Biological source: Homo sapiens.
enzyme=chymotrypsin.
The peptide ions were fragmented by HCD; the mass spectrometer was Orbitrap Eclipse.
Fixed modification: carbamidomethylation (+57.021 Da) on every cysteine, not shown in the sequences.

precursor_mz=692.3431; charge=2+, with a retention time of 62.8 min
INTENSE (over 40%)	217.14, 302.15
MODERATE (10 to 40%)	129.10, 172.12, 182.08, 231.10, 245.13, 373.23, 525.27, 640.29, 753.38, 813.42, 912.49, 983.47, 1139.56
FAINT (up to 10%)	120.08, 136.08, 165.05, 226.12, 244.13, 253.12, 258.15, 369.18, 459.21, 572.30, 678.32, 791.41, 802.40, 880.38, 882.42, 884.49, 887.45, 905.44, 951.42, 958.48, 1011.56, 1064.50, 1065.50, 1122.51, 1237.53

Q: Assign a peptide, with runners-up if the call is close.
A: MIGVTEIDKGSAY [99%]

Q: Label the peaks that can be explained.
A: {"136.08": "imm Y", "182.08": "y1", "217.14": "a2", "231.10": "internal-TE", "244.13": "internal-DK", "245.13": "b2", "253.12": "y2", "258.15": "internal-GVT", "302.15": "b3", "525.27": "y5", "640.29": "y6", "753.38": "y7", "882.42": "y8", "983.47": "y9", "1139.56": "y11"}